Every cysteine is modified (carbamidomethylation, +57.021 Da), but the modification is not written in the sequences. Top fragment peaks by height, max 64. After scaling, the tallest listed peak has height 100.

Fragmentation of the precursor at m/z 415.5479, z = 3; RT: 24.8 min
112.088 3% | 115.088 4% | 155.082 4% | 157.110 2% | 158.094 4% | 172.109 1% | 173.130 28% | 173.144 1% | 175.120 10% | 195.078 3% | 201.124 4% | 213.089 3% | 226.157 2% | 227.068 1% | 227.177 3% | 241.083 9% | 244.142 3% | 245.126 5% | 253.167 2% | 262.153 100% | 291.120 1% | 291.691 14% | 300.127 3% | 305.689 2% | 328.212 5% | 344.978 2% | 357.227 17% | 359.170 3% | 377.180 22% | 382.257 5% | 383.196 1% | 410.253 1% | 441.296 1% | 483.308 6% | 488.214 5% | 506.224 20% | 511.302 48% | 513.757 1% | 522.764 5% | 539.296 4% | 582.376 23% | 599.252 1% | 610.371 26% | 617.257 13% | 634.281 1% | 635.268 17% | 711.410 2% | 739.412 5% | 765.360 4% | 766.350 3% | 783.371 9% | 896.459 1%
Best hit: SLRPGVQ[Deamidated]EDSR
Confidence: confident
Protein: Putative uncharacterized protein ZNF436-AS1 (ZNF436-AS1, Q8NC38) | Position in protein: 50-60
Explained peaks:
immonium R-NH3	112.088
PG internal	155.082
y1-H2O	157.110
y1-NH3	158.094
a2	173.130
y1	175.120
b2	201.124
y2-H2O	244.142
y2-NH3	245.126
y2	262.153
b6 2+	305.689
b3	357.227
y3-H2O	359.170
y3	377.180
PGVQ[Deamidated] internal	383.196
RPGV internal	410.253
a5	483.308
y4-H2O	488.214
y4	506.224
b5	511.302
y9-H2O 2+	513.757
y9 2+	522.764
a6	582.376
b6	610.371
y5-H2O	617.257
y5	635.268
b7	739.412

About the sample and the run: The sample was obtained from Homo sapiens. Proteins were proteolysed with trypsin. Fragmentation | HCD.